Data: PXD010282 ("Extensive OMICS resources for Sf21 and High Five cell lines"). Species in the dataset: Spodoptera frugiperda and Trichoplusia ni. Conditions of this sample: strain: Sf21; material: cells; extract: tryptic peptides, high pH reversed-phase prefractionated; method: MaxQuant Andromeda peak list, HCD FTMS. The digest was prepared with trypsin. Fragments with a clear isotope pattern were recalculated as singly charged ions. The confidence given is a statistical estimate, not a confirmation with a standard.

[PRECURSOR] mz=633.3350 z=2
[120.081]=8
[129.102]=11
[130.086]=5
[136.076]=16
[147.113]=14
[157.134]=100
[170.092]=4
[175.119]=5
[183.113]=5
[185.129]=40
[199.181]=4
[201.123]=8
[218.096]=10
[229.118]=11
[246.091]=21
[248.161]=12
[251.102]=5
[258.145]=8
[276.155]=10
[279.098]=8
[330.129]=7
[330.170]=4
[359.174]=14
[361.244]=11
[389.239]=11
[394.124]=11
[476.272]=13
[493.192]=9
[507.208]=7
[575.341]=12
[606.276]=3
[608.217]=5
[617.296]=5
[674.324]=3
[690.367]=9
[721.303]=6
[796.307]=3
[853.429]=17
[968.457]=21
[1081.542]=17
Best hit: AILDYDVDLTK, probability 0.99
Modified residues: none; Calculated mass: 1264.6551 Da; Matched intensity: 74%; Cleavages seen: 9 of 10; Order not shown by the fragments: A1-I2
Ions assigned:
mz,ion
129.102,y1-H2O
130.086,y1-NH3
136.076,immonium Y
147.113,y1
157.134,a2
185.129,b2
201.123,int. LD-CO
229.118,int. LD
248.161,y2
251.102,int. DY-CO
279.098,int. DY
330.129,int. DVD
361.244,y3
394.124,int. DYD
476.272,y4
493.192,int. DYDV
507.208,int. LDYD
575.341,y5
690.367,y6
853.429,y7
968.457,y8
1081.542,y9